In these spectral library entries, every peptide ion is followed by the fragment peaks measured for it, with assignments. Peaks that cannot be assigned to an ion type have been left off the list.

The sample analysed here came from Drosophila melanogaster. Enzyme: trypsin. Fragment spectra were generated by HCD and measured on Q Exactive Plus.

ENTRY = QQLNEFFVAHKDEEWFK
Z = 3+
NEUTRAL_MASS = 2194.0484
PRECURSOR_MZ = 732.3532
m/e	intensity	annotation
228.134	15	int. LN
239.114	18	b2-H2O+
240.098	51	b2-NH3+
244.093	12	int. NE
257.125	12	b2+
294.181	23	y2+
353.182	12	b3-NH3+
480.262	15	y3+
559.767	18	y8++
595.285	24	y9++
596.265	13	b5-NH3+
644.820	15	y10++
718.353	21	y11++
726.354	100	parent-H2O+++
738.347	12	y5+
742.351	10	b6-H2O+
791.887	39	y12++
853.373	17	y6+
856.411	30	y13++
889.420	14	b7-H2O+
913.431	46	y14++
969.974	39	y15++
981.469	22	y7+
988.494	10	b8-H2O+
1025.488	10	y16-NH3++
1059.528	12	b9-H2O+
1118.524	22	y8+
1189.566	22	y9+
$$$$
Conf.: 99%

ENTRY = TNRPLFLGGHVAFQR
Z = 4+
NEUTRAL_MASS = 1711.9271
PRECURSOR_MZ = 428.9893
m/e	intensity	annotation
120.081	100	imm. F
175.119	19	y1+
183.149	8	int. PL-CO
195.088	7	int. GH
209.140	7	int. HV-CO
211.144	7	int. PL
237.135	5	int. HV
252.109	23	int. GGH
303.178	5	y2+
351.177	6	int. GGHV
365.194	7	int. LGGH
372.199	11	b3+
379.209	22	y6++
407.720	8	y7++
436.231	60	y8++
450.247	16	y3+
492.773	44	y9++
499.953	7	y13+++
521.283	80	y4+
537.968	25	y14+++
554.342	16	a5+
564.325	6	b5-H2O+
565.309	10	b5-NH3+
566.308	11	y10++
582.336	36	b5+
620.352	51	y5+
701.412	7	a6+
729.405	18	b6+
871.453	18	y8+
$$$$
Conf.: 99%

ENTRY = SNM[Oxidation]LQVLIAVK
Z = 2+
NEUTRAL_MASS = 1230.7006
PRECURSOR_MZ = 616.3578
m/e	intensity	annotation
86.097	90	imm. L/I
101.072	15	imm. Q
129.103	41	y1-H2O+
130.086	33	y1-NH3+
147.113	98	y1+
157.134	8	int. IA-CO
171.113	11	int. AV
174.087	8	a2+
185.056	13	b2-NH3+
185.129	15	int. IA
202.082	72	b2+
233.131	16	int. M[Oxidation]L-CO
246.181	24	y2+
261.127	14	int. M[Oxidation]L
285.120	13	b3-CH4SO+
317.219	79	y3+
332.092	27	b3-NH3+
341.218	14	int. LQV
349.118	79	b3+
389.185	9	int. M[Oxidation]LQ
430.303	33	y4+
434.207	10	a4+
454.303	10	int. LQVL
462.202	16	b4+
483.822	32	y9-CH4SO++
515.820	30	y9++
543.387	38	y5+
584.360	31	parent-CH4SO++
607.846	8	parent-NH3++
642.456	54	y6+
753.486	29	y7-NH3+
770.513	100	y7+
883.598	85	y8+
966.635	22	y9-CH4SO+
1030.633	19	y9+
$$$$
Conf.: 99%

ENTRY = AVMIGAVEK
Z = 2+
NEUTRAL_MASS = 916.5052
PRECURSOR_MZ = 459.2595
m/e	intensity	annotation
72.082	51	imm. V
84.045	4	imm. E-H2O
84.081	23	imm. K-NH3
86.097	40	imm. L/I
102.055	3	imm. E
104.053	31	imm. M
129.102	33	y1-H2O+
130.086	22	y1-NH3+
143.118	100	a2+
147.113	37	y1+
171.113	47	b2+
217.137	21	int. MI-CO
228.134	5	int. GAV
229.118	3	int. VE
245.132	6	int. MI
258.145	4	y2-H2O+
276.155	7	y2+
302.153	11	b3+
373.190	5	int. MIGA
374.207	5	y7++
375.224	6	y3+
446.263	3	y4+
472.259	4	b5+
503.283	39	y5+
616.366	32	y6+
747.408	58	y7+
$$$$
Conf.: 99%

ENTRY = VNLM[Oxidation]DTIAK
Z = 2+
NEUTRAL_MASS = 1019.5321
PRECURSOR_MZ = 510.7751
m/e	intensity	annotation
72.082	100	imm. V
74.061	6	imm. T
84.081	21	imm. K-NH3
86.097	71	imm. L/I
87.056	3	imm. N
88.040	9	imm. D
129.102	37	y1-H2O+
130.087	8	y1-NH3+
147.113	21	y1+
157.134	9	int. IA-CO
185.129	4	int. IA
186.124	6	a2+
197.092	9	b2-NH3+
200.139	11	y2-H2O+
201.123	4	y2-NH3+
214.119	28	b2+
218.150	8	y2+
228.134	5	int. NL
327.204	5	b3+
331.234	4	y3+
404.218	4	y7++
432.281	4	y4+
461.239	5	y8++
501.773	5	parent-H2O++
547.309	7	y5+
630.345	5	y6-CH4SO+
694.344	13	y6+
743.430	8	y7-CH4SO+
807.429	26	y7+
857.469	4	y8-CH4SO+
904.443	4	y8-NH3+
921.472	10	y8+
$$$$
Conf.: 99%